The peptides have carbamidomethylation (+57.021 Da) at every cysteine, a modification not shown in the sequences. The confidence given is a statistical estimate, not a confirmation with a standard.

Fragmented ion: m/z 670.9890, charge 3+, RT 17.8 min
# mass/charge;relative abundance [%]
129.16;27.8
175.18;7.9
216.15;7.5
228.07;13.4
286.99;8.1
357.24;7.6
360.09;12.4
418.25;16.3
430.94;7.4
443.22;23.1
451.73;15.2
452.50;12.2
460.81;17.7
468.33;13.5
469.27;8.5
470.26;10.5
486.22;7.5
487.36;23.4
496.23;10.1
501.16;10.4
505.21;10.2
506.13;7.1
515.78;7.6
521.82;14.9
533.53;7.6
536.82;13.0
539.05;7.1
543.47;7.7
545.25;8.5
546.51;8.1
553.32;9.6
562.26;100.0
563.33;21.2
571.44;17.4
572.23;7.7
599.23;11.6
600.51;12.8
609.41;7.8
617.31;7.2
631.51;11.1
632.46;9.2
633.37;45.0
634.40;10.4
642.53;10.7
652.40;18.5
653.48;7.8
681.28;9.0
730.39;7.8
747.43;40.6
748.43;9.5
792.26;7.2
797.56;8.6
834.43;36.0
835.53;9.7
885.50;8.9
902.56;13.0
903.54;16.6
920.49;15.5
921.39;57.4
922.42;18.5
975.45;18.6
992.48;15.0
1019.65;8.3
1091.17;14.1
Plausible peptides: {"VKSSMTNATVASSNAGSGGER": "99%"}
Formula: C78H135N27O33S
Theoretical neutral mass: 2009.9436 Da
Precursor mass error: +0.8 ppm
Bond coverage: 11 of 20
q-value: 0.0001
Stretches of unproven order: V1-K2, S3-T9, G18-E20
Labelled peaks:
- 562.26: y6
- 921.39: y10
- 633.37: y7
- 747.43: y8
- 834.43: y9
- 563.33: y6 iso1
- 975.45: y11-17
- 922.42: y10 iso1
- 460.81: b9^2
- 418.25: y4
- 920.49: b9
- 992.48: y11
- 228.07: b2
- 536.82: b11-18^2
- 902.56: b9-18
- 505.21: y5
- 835.53: y9 iso1
- 797.56: b17^2
- 545.25: y6-17
- 1019.65: b10
- 546.51: y12^2
- 175.18: y1
- 617.31: b6-17

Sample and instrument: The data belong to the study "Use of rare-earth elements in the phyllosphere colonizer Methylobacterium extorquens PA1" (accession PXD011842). The sample under study is from Methylorubrum extorquens PA1. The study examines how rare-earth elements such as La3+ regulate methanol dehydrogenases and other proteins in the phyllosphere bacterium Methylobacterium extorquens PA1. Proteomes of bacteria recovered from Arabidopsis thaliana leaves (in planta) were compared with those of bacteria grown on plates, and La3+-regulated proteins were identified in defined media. Sample details: strain: PA1; material: bacterial cells; setting: in planta (Arabidopsis thaliana phyllosphere). Protease used: trypsin. The mass spectrometer used was Orbitrap Fusion, with HCD as the fragmentation method. Fragment masses are of low resolution, good to about 0.5 m/z.